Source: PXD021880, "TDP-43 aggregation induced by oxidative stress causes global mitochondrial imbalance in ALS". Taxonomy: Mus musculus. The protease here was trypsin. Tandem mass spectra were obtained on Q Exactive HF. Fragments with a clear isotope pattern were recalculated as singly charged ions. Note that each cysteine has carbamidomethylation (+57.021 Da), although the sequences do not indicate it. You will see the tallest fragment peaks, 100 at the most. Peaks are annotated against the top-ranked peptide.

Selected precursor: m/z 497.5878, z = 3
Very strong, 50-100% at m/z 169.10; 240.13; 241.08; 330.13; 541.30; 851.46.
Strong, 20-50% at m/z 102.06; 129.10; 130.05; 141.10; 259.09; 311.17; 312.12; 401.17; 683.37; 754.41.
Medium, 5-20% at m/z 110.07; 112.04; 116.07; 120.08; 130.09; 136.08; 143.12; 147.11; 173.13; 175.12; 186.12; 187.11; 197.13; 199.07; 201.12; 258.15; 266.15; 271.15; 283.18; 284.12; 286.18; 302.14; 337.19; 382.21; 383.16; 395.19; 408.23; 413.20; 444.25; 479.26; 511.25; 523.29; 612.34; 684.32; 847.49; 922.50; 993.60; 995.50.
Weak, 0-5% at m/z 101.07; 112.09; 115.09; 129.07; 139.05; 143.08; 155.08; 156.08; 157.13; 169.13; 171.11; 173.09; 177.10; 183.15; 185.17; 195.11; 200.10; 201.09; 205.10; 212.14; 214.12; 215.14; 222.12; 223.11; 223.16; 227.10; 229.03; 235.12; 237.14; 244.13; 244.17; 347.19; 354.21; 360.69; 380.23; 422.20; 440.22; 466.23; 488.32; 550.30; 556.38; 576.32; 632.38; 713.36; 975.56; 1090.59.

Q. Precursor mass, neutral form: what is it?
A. Subtract 1.00728 from the m/z and multiply the result by 3: 1489.742 Da.

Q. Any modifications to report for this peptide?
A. Yes, it bears acetylation on the N-terminus.

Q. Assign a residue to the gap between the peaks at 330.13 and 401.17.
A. Delta = 71.04; match: alanine (A) (residue mass 71.04).

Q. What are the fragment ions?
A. 147.11 (y1 +K); 347.19 (y3 +AE); 444.25 (y4 +P); 541.30 (y5 +P); 271.15 (y5++); 612.34 (y6 +A); 683.37 (y7 +A); 754.41 (y8 +A); 851.46 (y9 +P); 922.50 (y10 +A); 1090.59 (y12 +PA); 130.05 (b1 +(ac)-S); 259.09 (b2 +E); 330.13 (b3 +A); 401.17 (b4 +A); 129.10 (y1-H2O); 130.09 (y1-NH3); 258.15 (y2-H2O); 523.29 (y5-H2O); 241.08 (b2-H2O); 312.12 (b3-H2O); 383.16 (b4-H2O); 102.06 (a1); 302.14 (a3); 115.09 (internal-AA-CO); 141.10 (internal-AP-CO); 143.08 (internal-AA); 169.10 (internal-AP); 173.09 (internal-EA-CO); 195.11 (internal-PP); 201.09 (internal-EA); 214.12 (internal-AAA); 240.13 (internal-AAP); 266.15 (internal-APP); 311.17 (internal-AAPA); 337.19 (internal-PAAP); 395.19 (internal-PPAE); 408.23 (internal-PAAPA); 479.26 (internal-PAAPAA)

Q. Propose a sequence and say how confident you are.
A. (ac)-SEAAPAAPAAAPPAEK
Probability correct: 0.99
Other possibilities: none

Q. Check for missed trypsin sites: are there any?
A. No, none.

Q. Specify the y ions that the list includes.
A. y1, y3, y4, y5, y6, y7, y8, y9, y10 and y12.

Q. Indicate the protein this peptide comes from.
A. Histone H1.2 (H1-2, P15864), residues 2 to 17.